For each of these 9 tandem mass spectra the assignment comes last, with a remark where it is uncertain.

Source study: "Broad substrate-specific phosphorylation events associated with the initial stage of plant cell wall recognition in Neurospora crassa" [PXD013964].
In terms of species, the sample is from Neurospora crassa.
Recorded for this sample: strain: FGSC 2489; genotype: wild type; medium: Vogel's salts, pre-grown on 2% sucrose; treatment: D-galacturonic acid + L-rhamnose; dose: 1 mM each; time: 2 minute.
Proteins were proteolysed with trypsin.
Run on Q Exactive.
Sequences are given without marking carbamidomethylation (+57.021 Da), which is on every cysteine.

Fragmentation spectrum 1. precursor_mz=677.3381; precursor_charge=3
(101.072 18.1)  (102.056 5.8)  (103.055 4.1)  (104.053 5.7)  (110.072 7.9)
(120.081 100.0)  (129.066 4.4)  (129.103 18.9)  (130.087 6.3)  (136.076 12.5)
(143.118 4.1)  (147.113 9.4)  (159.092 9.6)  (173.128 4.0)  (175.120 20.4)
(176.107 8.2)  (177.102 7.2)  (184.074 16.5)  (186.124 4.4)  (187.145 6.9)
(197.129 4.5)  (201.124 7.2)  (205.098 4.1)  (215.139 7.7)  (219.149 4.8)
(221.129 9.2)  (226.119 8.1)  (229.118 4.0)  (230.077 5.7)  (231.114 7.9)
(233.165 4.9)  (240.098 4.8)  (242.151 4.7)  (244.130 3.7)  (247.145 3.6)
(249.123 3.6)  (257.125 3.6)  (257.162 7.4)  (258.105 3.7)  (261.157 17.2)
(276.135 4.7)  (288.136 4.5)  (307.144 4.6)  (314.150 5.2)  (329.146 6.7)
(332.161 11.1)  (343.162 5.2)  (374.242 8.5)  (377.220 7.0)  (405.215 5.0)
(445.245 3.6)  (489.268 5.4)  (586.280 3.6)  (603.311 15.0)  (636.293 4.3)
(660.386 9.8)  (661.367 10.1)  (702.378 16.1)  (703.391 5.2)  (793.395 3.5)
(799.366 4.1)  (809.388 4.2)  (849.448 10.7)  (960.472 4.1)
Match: FTTLQEGFQQFVNDLNK at M+1 [good, 90%]
Modified residues: none | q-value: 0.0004 | Neutral mass: 2028.992 Da (M+1 peak)
Peak annotations:
imm(F): 120.08
y1-H2O: 129.10
imm(Q): 101.07
y2: 261.16
y6: 702.38
y5: 603.31
b3-H2O: 332.16
y7: 849.45
y1: 147.11
a2: 221.13
y3: 374.24
b2-H2O: 231.11
int(TL): 215.14
int(GF-CO): 177.10
int(DL-CO): 201.12
int(TL-CO): 187.15
int(VND): 329.15
y1-NH3: 130.09
imm(E): 102.06
int(ND): 230.08
y4: 489.27
int(NDL): 343.16
int(FV-CO): 219.15
int(LQ): 242.15
int(FQ): 276.14
int(TL-H2O): 197.13
int(GF): 205.10
y8-NH3: 960.47
int(DL): 229.12
y2-NH3: 244.13
int(FV): 247.15
int(QQ): 257.13
b2: 249.12
y5-NH3: 586.28
b4-H2O: 445.25

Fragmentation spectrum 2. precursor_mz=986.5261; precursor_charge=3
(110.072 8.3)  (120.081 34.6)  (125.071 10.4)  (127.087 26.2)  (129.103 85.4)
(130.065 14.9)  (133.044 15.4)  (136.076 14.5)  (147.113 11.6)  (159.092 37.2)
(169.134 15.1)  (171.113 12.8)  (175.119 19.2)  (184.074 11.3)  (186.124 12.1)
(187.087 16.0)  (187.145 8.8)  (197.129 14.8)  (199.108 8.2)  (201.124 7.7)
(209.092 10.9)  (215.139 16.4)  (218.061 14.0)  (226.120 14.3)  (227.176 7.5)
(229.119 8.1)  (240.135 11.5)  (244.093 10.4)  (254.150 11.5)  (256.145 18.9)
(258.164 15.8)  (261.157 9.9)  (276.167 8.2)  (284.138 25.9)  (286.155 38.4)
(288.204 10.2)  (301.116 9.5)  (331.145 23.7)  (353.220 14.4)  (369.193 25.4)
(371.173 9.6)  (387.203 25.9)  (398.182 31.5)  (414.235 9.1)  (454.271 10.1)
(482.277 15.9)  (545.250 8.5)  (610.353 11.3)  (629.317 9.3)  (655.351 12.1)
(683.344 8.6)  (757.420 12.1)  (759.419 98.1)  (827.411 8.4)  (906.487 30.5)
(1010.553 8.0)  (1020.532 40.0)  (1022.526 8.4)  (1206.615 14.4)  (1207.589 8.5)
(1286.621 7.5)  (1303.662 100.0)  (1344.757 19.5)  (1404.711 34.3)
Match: VWTIKEPVGVCGLITPWNFPAAMITR at M+1 [good, 90%]
Modified residues: only the fixed ones | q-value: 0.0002 | Neutral mass: 2956.556 Da (M+1 peak)
Peak annotations:
y11: 1303.66
y7: 759.42
y9: 1020.53
b2: 286.16
imm(W): 159.09
imm(F): 120.08
y12: 1404.71
int(PWN): 398.18
y8: 906.49
b3: 387.20
int(PW): 284.14
b3-H2O: 369.19
int(CGL): 331.15
y1: 175.12
int(PW-CO): 256.15
int(TI): 215.14
b4-H2O: 482.28
imm(C(cam)): 133.04
int(PV-CO): 169.13
int(PV): 197.13
y10: 1206.62
int(PVGV): 353.22
int(CG): 218.06
int(GL): 171.11
y3-H2O^2: 186.12
b6: 757.42
int(PVG): 254.15
int(PAA): 240.14
int(PAAM): 371.17
int(TI-CO): 187.15
int(PWNF): 545.25
int(TP): 199.11
y2: 276.17
int(LI): 227.18

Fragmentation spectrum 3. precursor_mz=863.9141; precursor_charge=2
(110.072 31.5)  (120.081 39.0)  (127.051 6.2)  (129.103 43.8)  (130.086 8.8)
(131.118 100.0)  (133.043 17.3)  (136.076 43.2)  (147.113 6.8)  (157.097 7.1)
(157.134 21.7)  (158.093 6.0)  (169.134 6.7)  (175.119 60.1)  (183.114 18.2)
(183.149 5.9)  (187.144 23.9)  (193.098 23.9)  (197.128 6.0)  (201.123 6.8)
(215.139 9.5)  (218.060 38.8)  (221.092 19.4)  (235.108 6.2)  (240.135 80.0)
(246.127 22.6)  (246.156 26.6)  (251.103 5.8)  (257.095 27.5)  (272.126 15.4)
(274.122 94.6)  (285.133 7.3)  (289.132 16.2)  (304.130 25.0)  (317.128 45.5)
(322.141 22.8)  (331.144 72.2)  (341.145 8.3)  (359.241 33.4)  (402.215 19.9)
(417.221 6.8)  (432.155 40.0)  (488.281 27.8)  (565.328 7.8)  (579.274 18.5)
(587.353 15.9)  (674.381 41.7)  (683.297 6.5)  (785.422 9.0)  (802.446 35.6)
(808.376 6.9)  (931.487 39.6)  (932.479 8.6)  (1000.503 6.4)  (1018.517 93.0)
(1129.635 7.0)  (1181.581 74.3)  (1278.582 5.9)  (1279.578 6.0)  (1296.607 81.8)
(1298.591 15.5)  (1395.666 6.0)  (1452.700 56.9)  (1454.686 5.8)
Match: LCGVDYSEQSVELAR at M+1 [firm, 99%]
Modified residues: only the fixed ones | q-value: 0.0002 | Neutral mass: 1725.814 Da (M+1 peak)
Peak annotations:
b2: 274.12
y9: 1018.52
y11: 1296.61
y10: 1181.58
b3: 331.14
y1: 175.12
y13: 1452.70
int(CGV): 317.13
int(GV-CO): 129.10
imm(Y): 136.08
y6: 674.38
int(CGVD): 432.16
y8: 931.49
int(CG): 218.06
y7: 802.45
y3: 359.24
y4: 488.28
y2: 246.16
a2: 246.13
imm(C(cam)): 133.04
y5: 587.35
int(GVD): 272.13
y7-NH3: 785.42
int(GV): 157.10
y9-H2O: 1000.50
y1-NH3: 158.09
y11-NH3: 1279.58
y12: 1395.67
int(YS): 251.10

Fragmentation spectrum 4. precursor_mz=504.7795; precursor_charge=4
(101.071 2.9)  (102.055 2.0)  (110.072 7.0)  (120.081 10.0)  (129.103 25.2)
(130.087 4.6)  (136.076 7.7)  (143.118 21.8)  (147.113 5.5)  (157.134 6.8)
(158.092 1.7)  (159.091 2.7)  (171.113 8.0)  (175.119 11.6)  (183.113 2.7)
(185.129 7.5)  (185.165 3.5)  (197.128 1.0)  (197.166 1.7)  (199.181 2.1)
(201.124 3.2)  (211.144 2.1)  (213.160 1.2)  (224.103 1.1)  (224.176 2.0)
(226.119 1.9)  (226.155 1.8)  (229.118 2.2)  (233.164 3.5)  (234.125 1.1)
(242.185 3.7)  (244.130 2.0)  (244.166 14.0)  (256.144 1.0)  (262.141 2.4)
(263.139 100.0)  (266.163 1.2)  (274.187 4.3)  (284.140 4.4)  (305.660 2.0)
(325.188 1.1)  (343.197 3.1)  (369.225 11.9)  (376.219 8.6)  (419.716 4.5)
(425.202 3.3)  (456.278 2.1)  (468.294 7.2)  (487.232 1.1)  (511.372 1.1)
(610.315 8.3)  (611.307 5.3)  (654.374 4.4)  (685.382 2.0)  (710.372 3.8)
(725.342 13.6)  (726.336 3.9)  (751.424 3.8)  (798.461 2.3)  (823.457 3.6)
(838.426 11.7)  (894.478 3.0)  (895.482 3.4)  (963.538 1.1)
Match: DKVIQGSEVNFLCIHKK at M+1 [fair, 80%]; or something unlisted [speculative, 20%]
Neutral mass: 2015.089 Da (M+1 peak)
Peak annotations:
y1-H2O: 129.10
imm(F): 120.08
imm(H): 110.07
y1: 147.11
y1-NH3: 130.09
b7-H2O: 710.37
b3: 343.20
imm(Q): 101.07
y6: 798.46
b4: 456.28
imm(E): 102.06
y5: 685.38
b2: 244.13
b2-H2O: 226.12
b3-H2O: 325.19

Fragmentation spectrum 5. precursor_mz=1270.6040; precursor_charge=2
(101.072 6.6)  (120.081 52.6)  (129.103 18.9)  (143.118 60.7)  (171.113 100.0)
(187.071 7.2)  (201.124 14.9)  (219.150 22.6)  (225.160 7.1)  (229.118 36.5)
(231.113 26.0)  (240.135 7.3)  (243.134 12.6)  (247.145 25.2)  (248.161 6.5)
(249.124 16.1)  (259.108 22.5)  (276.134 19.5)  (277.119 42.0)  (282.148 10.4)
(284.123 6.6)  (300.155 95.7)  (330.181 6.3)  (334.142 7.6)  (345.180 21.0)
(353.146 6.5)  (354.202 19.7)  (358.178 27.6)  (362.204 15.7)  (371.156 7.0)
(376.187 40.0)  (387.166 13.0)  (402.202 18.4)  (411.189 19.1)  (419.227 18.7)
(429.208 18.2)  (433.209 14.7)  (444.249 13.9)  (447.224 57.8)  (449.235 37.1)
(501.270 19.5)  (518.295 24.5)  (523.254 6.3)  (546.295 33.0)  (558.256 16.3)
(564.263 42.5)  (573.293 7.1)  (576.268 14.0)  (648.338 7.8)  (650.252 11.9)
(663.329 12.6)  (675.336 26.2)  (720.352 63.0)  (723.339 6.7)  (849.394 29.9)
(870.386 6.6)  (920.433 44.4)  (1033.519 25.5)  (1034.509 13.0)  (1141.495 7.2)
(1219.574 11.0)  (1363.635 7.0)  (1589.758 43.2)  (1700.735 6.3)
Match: GLEFVEFQPEGSWLAEGVDSNTK at M+1 [firm, 98%]
Modified residues: none | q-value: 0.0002 | Neutral mass: 2539.193 Da (M+1 peak)
Peak annotations:
b2: 171.11
b3: 300.16
y7: 720.35
a2: 143.12
b4: 447.22
imm(F): 120.08
y9: 920.43
y15: 1589.76
y5: 564.26
int(EF): 277.12
int(EFV): 376.19
y4: 449.24
int(VE): 229.12
b5: 546.30
y8: 849.39
int(EFV-H2O): 358.18
b6: 675.34
y10: 1033.52
int(FV): 247.15
a5: 518.30
int(FV-CO): 219.15
int(EF-H2O): 259.11
y3-NH3: 345.18
int(FQ): 276.13
y1-H2O: 129.10
a4: 419.23
b4-H2O: 429.21
int(EF-CO): 249.12
y3: 362.20
int(VE-CO): 201.12
int(LE): 243.13
y6: 663.33
b3-H2O: 282.15
int(EG): 187.07
int(PEGS): 371.16
y13: 1363.64
imm(Q): 101.07
int(PEG): 284.12
y2: 248.16
int(FVEF): 523.25

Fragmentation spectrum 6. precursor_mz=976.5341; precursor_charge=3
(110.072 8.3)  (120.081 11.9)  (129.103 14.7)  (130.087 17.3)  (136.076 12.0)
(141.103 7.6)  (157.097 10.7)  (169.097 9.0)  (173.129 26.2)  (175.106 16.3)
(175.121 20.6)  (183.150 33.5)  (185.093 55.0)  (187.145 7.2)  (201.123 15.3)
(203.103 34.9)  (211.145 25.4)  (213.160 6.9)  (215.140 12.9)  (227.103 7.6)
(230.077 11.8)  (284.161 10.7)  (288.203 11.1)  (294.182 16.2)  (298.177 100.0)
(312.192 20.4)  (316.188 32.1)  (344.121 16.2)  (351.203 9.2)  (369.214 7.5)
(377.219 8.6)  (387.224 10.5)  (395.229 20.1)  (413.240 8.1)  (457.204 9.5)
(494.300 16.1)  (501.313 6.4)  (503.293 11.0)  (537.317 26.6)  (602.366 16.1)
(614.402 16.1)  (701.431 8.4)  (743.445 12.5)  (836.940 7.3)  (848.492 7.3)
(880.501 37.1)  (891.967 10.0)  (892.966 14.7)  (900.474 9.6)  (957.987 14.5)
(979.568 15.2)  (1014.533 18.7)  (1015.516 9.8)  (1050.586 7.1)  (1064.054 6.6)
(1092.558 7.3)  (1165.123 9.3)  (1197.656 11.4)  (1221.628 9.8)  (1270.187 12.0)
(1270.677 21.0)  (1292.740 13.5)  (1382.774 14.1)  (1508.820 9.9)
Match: TTLAPLTTVIDQYSEGQKVHELNVIR at M+2 [firm, 99%]
Modified residues: none | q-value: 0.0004 | Neutral mass: 2926.580 Da (M+2 peak)
Peak annotations:
b3-H2O: 298.18
b2-H2O: 185.09
y7: 880.50
b2: 203.10
int(PL-CO): 183.15
b3: 316.19
int(TV-CO): 173.13
int(PL): 211.15
y1: 175.12
int(PLT): 312.19
y17^2: 1014.53
a2: 175.11
int(PLT-H2O): 294.18
y5: 614.40
int(TV): 201.12
y8: 979.57
y16^2: 957.99
y11: 1292.74
int(TL): 215.14
y6: 743.45
y22^2: 1270.19
imm(Y): 136.08
y2: 288.20
b4: 387.22
y15-NH3^2: 891.97
y13: 1508.82
y15^2: 900.47
y20^2: 1165.12
int(AP): 169.10
imm(H): 110.07
int(PLTT): 413.24
int(AP-CO): 141.10
b4-H2O: 369.21
int(TL-CO): 187.15
int(VI): 213.16
y18^2: 1064.05
y4: 501.31

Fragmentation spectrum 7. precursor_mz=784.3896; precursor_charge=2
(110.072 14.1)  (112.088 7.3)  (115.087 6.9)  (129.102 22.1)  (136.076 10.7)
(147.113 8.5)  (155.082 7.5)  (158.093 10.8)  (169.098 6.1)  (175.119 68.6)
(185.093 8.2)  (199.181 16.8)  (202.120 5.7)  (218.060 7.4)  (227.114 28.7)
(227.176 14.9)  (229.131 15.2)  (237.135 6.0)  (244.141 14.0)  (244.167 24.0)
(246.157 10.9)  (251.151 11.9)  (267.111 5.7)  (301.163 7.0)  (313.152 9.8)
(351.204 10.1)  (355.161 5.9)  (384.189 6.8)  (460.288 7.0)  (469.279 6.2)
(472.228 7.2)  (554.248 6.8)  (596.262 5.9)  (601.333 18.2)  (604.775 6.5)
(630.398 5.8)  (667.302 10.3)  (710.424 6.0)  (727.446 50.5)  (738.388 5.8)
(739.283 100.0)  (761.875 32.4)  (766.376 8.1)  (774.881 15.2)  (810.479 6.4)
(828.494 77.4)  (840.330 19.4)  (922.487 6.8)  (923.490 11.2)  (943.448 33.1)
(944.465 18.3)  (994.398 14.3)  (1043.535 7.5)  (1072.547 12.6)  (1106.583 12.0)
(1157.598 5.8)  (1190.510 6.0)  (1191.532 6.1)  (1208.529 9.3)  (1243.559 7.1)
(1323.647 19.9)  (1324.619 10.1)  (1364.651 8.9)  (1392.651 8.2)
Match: SRGCYDTPGLTIAR at M+1 [firm, 99%]
Modified residues: only the fixed ones | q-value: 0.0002 | Neutral mass: 1566.765 Da (M+1 peak)
Peak annotations:
b6: 739.28
y8: 828.49
y1: 175.12
y7: 727.45
b2-NH3: 227.11
y12: 1323.65
b7: 840.33
y2-NH3: 229.13
parent-H2O^2: 774.88
b9: 994.40
b2: 244.14
y10: 1106.58
y2: 246.16
y1-NH3: 158.09
imm(Y): 136.08
b11: 1208.53
b13: 1392.65
int(PG): 155.08
int(GC): 218.06
imm(R-NH3): 112.09
b3: 301.16
y4: 460.29
b10^2: 554.25
b11^2: 604.78
y8-H2O: 810.48
y7-NH3: 710.42
b11-H2O: 1190.51
b11-NH3^2: 596.26
y6: 630.40

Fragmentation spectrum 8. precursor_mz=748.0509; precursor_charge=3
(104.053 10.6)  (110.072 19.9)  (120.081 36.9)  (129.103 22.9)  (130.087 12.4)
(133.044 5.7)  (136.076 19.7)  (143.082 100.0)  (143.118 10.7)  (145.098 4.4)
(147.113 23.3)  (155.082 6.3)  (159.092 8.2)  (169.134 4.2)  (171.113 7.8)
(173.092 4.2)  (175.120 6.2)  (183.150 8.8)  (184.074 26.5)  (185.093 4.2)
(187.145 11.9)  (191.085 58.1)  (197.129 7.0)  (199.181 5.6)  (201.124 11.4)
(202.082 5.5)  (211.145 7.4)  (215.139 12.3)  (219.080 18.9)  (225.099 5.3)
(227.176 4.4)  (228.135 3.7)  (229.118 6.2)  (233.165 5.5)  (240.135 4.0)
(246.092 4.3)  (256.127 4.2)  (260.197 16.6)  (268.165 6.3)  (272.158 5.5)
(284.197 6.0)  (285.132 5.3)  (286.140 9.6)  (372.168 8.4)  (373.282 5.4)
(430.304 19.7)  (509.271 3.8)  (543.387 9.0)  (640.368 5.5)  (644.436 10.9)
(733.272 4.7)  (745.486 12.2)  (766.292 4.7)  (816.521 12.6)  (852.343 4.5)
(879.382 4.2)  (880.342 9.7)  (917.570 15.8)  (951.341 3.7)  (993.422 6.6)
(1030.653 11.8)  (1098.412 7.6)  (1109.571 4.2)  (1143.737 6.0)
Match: SMNSCFSHFILTATTLGLLK at M+1 [firm, 98%]
Modified residues: only the fixed ones | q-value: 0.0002 | Neutral mass: 2241.131 Da (M+1 peak)
Peak annotations:
a2: 191.09
imm(F): 120.08
int(NS-H2O): 184.07
y1: 147.11
y1-H2O: 129.10
imm(H): 110.07
y4: 430.30
b2: 219.08
y2: 260.20
y9: 917.57
y8: 816.52
y1-NH3: 130.09
int(LT): 215.14
y7: 745.49
y3^2: 187.15
y10: 1030.65
y6: 644.44
int(LG-CO): 143.12
imm(M): 104.05
y5: 543.39
int(FSH): 372.17
int(LG): 171.11
b9: 1098.41
int(LT-H2O): 197.13
int(TA-H2O): 155.08
y11: 1143.74
int(LGL): 284.20
imm(C(cam)): 133.04
int(IL-CO): 199.18
int(NS): 202.08
y3: 373.28
int(SH): 225.10
int(TA-CO): 145.10
int(IL): 227.18
int(MN): 246.09
int(TA): 173.09
b8: 951.34

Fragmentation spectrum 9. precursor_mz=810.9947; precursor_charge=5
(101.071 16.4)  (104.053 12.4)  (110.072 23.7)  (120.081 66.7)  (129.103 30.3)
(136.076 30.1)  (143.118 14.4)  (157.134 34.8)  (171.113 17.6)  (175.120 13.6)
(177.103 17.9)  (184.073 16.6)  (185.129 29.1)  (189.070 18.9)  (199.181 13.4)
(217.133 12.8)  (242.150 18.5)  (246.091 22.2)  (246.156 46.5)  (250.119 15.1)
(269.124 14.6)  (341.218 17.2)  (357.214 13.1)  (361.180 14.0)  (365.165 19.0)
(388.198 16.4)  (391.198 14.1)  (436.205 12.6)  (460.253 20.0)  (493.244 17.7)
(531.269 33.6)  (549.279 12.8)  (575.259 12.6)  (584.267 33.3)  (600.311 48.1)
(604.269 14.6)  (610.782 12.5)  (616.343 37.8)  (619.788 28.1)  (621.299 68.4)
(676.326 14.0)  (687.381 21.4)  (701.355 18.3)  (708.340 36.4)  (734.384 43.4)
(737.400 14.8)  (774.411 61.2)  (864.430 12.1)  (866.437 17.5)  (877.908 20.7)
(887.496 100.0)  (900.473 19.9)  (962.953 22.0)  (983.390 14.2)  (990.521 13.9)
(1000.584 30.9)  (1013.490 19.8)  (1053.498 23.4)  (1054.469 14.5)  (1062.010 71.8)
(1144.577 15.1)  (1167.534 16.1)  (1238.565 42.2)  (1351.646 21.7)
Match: ALTGHSGLEEGDALIAGMGFPTGLSINHCAAHYTPNAGNK at M+1 [good, 90%]
Modified residues: only the fixed ones | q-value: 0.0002 | Neutral mass: 4049.937 Da (M+1 peak)
Peak annotations:
y20^2: 1062.01
imm(F): 120.08
y6: 600.31
b13: 1238.57
y20^3: 708.34
a2: 157.13
b12^2: 584.27
y1-H2O: 129.10
imm(Y): 136.08
b2: 185.13
b13^2: 619.79
imm(H): 110.07
y20-NH3^2: 1053.50
int(GMG): 246.09
y18^2: 962.95
b14: 1351.65
y16^2: 877.91
y19^2: 1013.49
int(GM): 189.07
int(IAG): 242.15
y7: 701.36
int(GL): 171.11
b9: 866.44
b12: 1167.53
b8: 737.40
int(GL-CO): 143.12
b14^2: 676.33
b6-H2O: 549.28
b12-H2O^2: 575.26
b13-H2O^2: 610.78
imm(M): 104.05
y8: 864.43